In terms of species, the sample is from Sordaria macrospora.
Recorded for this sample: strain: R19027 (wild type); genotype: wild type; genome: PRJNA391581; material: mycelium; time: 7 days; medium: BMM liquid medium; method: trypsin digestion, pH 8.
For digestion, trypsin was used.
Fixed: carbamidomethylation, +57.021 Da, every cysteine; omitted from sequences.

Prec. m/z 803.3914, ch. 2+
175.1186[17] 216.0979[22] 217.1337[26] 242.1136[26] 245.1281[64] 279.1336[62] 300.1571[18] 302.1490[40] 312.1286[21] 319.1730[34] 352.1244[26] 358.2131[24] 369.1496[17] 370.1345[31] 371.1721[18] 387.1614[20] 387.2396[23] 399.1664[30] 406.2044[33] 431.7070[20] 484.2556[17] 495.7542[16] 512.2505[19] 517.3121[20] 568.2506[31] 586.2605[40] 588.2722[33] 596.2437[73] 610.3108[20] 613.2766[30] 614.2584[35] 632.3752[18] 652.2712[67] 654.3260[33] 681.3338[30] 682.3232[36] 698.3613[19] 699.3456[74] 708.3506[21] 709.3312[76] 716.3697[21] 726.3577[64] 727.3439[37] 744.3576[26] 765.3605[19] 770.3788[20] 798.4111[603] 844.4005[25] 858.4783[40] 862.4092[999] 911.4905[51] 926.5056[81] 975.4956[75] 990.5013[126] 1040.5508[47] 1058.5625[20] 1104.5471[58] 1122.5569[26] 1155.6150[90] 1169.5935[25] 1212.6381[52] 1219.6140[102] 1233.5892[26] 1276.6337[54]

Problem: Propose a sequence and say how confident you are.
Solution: {"GGTNGPFIPIGM[Oxidation]ESGR": 0.99}

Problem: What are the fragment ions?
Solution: 175.1186: y(1); 216.0979: b(3); 217.1337: int PF-CO; 245.1281: int PF; 302.1490: y(3)-NH3; 312.1286: b(4)-H2O; 319.1730: y(3); 358.2131: int PFI; 369.1496: b(5)-H2O; 370.1345: b(5)-NH3; 387.1614: b(5); 431.7070: y(8)²⁺; 588.2722: y(6)-CH4SO; 610.3108: y(11)²⁺; 613.2766: b(7)-H2O; 614.2584: b(7)-NH3; 652.2712: y(6); 726.3577: b(8)-H2O; 727.3439: b(8)-NH3; 765.3605: y(7); 798.4111: y(8)-CH4SO; 844.4005: y(8)-H2O; 862.4092: y(8); 911.4905: y(9)-CH4SO; 975.4956: y(9); 1058.5625: y(10)-CH4SO; 1104.5471: y(10)-H2O; 1122.5569: y(10); 1155.6150: y(11)-CH4SO; 1212.6381: y(12)-CH4SO; 1219.6140: y(11); 1276.6337: y(12)

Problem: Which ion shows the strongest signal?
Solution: You are looking at y(8) at m/z 862.4092, which corresponds to the last 8 residues (PIGMESGR), charge 1+.

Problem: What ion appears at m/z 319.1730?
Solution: mz=319.1730; ion=y(3); description=the last 3 residues (SGR), charge 1+